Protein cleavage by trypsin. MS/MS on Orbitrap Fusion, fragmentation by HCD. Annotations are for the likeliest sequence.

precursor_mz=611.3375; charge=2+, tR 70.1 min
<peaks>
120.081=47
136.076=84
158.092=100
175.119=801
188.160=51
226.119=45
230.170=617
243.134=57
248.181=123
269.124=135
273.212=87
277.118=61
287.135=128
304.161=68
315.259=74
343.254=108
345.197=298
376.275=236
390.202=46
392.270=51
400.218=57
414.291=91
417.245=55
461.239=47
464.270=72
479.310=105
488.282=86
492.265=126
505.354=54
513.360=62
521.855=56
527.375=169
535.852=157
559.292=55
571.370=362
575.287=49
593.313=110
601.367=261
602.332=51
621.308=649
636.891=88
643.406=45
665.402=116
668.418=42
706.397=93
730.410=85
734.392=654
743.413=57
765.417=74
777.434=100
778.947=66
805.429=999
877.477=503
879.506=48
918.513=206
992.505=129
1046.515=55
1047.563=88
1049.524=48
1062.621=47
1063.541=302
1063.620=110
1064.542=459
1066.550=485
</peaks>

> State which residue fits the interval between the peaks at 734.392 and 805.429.
For a gap of 71.037, the match is alanine (A), with residue mass 71.037.

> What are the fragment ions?
175.119 is y1, 304.161 is y2, 417.245 is y3, 488.282 is y4, 601.367 is y5, 730.410 is y6, 877.477 is y7, 345.197 is b1, 492.265 is b2, 621.308 is b3, 734.392 is b4, 805.429 is b5, 918.513 is b6, 1047.563 is b7, 158.092 is y1-NH3, 287.135 is y2-NH3, 400.218 is y3-NH3, 464.270 is a2, 593.313 is a3, 706.397 is a4, 777.434 is a5, 602.332 is precursor-H2O++, 243.134 is EL internal, 277.118 is FE internal, 390.202 is FEL internal, 461.239 is FELA internal, 120.081 is imm F, 230.170 is intact tag

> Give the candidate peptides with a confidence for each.
- [+229.1629]-DFELAIER: firm

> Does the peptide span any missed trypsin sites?
Count: 0.

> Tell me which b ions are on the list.
b1, b2, b3, b4, b5, b6 and b7.

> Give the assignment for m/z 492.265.
Assignment for m/z 492.265: b2, i.e. the first 2 residues (DF), charge 1+.